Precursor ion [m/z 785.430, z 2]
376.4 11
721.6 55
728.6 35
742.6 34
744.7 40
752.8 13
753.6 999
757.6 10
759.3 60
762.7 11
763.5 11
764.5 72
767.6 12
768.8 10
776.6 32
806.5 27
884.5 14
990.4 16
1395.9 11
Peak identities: 764.5 [y6], 776.6 [p-H2O++], 806.5 [b5], 1395.9 [b10]
Possible identities:
- [+229.1629]-TVNM[+15.9949]DYLSLLR (tentative, 60%)

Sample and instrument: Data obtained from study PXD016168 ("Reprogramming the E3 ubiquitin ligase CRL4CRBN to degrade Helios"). Species of origin: Homo sapiens. The sample: run type: fraction series; strain: Jurkat; material: cells; health: T-cell acute lymphoblastic leukemia cell line; time: 4 hours; tmt channels: vehicle (DMSO) x3, ALV1 1 µM, ALV2 1 µM; fraction: 12. The protein sample was treated with trypsin for digestion. Spectra from Orbitrap Fusion Lumos, fragmentation method CID. Expect fragment mass errors of up to 0.5 m/z.